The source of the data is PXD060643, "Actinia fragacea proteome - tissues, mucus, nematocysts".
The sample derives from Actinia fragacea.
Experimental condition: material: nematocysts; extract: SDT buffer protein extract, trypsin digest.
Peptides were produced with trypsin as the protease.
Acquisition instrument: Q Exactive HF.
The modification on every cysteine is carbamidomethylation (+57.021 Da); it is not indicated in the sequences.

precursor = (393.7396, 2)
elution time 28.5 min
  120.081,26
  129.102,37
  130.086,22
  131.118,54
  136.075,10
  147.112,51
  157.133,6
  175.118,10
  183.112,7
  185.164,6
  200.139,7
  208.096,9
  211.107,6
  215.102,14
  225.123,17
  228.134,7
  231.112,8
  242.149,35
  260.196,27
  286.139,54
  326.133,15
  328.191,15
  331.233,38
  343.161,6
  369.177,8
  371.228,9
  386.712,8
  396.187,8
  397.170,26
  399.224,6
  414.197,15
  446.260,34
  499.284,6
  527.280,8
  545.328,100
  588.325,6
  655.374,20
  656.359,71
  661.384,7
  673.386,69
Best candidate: IQVDALK
Assignment confidence: 99%
Precursor error: -0.1 ppm
Explained intensity: 74%
Cleavages seen: 6 of 6
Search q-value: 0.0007
Observed mass: 785.465 Da
Matched peaks: [(545.328, "y5"), (656.359, "y6-NH3"), (673.386, "y6"), (286.139, "internal-VDA"), (147.112, "y1"), (331.233, "y3"), (129.102, "y1-H2O"), (242.149, "b2"), (446.260, "y4"), (260.196, "y2"), (130.086, "y1-NH3"), (655.374, "y6-H2O"), (225.123, "b2-NH3"), (328.191, "y6-H2O^2+"), (414.197, "internal-QVDA"), (215.102, "internal-VD"), (527.280, "b5"), (228.134, "internal-QV"), (200.139, "internal-QV-CO"), (399.224, "internal-VDAL"), (499.284, "a5"), (343.161, "internal-QVD")]